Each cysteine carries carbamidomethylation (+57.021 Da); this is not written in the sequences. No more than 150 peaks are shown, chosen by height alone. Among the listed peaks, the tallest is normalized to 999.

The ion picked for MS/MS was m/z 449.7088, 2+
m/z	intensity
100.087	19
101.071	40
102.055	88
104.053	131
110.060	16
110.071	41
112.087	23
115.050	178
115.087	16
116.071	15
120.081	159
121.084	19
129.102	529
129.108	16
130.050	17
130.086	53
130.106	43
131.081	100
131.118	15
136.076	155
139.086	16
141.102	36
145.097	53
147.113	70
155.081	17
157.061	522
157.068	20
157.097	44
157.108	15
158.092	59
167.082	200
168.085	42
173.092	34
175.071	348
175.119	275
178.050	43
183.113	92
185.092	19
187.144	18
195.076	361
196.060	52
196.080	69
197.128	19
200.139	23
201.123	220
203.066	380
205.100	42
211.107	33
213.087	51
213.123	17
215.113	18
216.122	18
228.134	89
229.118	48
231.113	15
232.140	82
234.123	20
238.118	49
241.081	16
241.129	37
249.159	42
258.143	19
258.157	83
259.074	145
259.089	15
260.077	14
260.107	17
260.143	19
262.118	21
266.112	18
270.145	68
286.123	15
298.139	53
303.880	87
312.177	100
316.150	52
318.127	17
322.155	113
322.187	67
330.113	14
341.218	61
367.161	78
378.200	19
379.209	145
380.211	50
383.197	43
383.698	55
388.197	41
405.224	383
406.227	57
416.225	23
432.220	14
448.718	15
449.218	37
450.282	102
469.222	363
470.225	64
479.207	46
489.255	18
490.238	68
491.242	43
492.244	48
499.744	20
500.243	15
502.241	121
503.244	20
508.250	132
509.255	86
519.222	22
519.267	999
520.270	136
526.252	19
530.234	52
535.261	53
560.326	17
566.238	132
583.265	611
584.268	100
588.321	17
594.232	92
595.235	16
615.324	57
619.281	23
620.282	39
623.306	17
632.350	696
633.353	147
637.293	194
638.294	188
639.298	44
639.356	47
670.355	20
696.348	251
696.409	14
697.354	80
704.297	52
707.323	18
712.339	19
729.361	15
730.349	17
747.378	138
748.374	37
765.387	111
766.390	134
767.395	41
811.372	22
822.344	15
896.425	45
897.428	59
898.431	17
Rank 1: SDLNFM[+15.9949]R - 99%
Mass error: +1.8 ppm; Intensity explained: 45%; Bonds covered: 6 of 6; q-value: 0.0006; Source protein: Nebulin-related-anchoring protein (NRAP, Q86VF7); Protein positions: 1171-1177; Species: Homo sapiens; Observed mass: 897.403 Da
Peak assignments: [(175.119, "y1+"), (322.155, "y2+"), (469.222, "y3+"), (583.265, "y4+"), (696.348, "y5+"), (811.372, "y6+"), (203.066, "b2+"), (316.150, "b3+"), (157.108, "y1-H2O+"), (158.092, "y1-NH3+"), (258.157, "y2-CH4SO+"), (405.224, "y3-CH4SO+"), (519.267, "y4-CH4SO+"), (566.238, "y4-NH3+"), (632.350, "y5-CH4SO+"), (747.378, "y6-CH4SO+"), (298.139, "b3-H2O+"), (175.071, "a2+"), (104.053, "imm. M"), (112.087, "imm. R-NH3"), (120.081, "imm. F"), (121.084, "imm. F M+1"), (406.227, "y3-CH4SO+ M+1"), (470.225, "y3+ M+1"), (520.270, "y4-CH4SO+ M+1"), (584.268, "y4+ M+1"), (633.353, "y5-CH4SO+ M+1"), (697.354, "y5+ M+1"), (748.374, "y6-CH4SO+ M+1")]
Looks chimeric with: EM[+15.9949]ATMKEEFGR (3+), giving y2+ 232.140, y3+ 379.209, y4+ 508.250, y5+ 637.293, y6+ 765.387, y7+ 896.425

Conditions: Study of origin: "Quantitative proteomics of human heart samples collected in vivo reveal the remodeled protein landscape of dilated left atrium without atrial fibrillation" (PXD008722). Species: Homo sapiens. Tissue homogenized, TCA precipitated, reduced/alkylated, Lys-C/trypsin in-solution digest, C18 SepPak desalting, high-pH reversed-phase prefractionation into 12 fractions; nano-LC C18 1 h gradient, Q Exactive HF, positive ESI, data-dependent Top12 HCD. Digestion enzyme: trypsin. Fragmentation used: HCD.